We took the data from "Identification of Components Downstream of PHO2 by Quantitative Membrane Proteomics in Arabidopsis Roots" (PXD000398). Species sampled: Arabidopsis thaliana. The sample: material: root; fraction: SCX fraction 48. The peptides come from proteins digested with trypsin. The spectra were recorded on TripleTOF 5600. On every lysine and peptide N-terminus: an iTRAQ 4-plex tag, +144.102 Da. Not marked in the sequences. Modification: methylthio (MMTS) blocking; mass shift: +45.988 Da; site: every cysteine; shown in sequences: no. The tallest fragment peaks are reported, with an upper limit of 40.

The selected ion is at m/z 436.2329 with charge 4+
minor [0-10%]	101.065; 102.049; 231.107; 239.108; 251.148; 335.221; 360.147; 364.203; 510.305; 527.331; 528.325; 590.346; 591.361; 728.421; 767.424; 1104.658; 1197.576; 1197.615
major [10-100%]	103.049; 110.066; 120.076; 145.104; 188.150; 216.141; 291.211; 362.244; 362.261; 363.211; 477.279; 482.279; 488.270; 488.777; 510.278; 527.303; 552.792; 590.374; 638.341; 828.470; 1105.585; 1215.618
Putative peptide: AFFQEFTHLDAK
ID confidence: near certain, 99%
Chemical formula: C77[13C]6H120N18[15N]2O21; Calculated mass: 1740.9079 Da; Intensity explained: 43%; Bonds covered: 8 of 11; Neutral mass: 1740.902 Da; Residues the ladder does not order: A1-F2, T7-H8, D10-A11
Annotation: 291.21: y1, 477.28: y3, 590.37: y4, 828.47: y6, 488.27: y7(2+), 552.79: y8(2+), 363.21: b2, 510.28: b3, 638.34: b4, 1215.62: y9-NH3, 188.15: a1, 335.22: a2, 482.28: a3, 251.15: int(HL), 488.78: y7(2+) isotope